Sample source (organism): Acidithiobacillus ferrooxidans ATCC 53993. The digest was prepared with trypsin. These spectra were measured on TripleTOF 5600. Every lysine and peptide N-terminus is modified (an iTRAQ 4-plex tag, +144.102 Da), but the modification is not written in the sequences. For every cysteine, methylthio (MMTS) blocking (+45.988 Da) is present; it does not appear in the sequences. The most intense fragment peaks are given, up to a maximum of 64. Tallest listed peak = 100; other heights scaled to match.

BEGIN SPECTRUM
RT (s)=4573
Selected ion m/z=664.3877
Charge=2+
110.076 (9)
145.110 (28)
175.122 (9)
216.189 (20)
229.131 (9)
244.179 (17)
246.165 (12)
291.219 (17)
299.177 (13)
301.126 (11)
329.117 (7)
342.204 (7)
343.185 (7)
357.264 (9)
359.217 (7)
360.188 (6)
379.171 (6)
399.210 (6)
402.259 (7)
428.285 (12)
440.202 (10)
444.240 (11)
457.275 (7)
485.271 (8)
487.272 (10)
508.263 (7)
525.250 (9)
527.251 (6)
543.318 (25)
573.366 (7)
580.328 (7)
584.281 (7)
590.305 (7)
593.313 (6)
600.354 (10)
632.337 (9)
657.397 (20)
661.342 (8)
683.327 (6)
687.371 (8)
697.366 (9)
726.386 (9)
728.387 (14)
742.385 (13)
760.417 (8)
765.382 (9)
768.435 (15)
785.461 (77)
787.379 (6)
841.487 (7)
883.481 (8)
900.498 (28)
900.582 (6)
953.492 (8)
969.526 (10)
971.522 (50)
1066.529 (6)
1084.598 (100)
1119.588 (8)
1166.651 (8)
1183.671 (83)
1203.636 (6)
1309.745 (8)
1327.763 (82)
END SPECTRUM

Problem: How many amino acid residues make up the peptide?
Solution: Residue count: 11.

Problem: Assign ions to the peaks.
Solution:
* 1084.598 = y10
* 785.461 = y7
* 971.522 = y9
* 145.110 = cleaved tag
* 900.498 = y8
* 543.318 = b4
* 657.397 = y6
* 244.179 = b1
* 768.435 = y7-NH3
* 175.122 = y1
* 357.264 = b2
* 229.131 = y2-NH3
* 841.487 = b7

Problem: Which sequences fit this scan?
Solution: VLADQGIQIAR
Match confidence: 0.99

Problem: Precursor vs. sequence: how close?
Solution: The m/z should be 664.3943 in theory, so the error is -10.0 ppm.

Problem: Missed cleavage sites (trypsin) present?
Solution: There are none.

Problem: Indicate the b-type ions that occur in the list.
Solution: b1, b2, b4 and b7.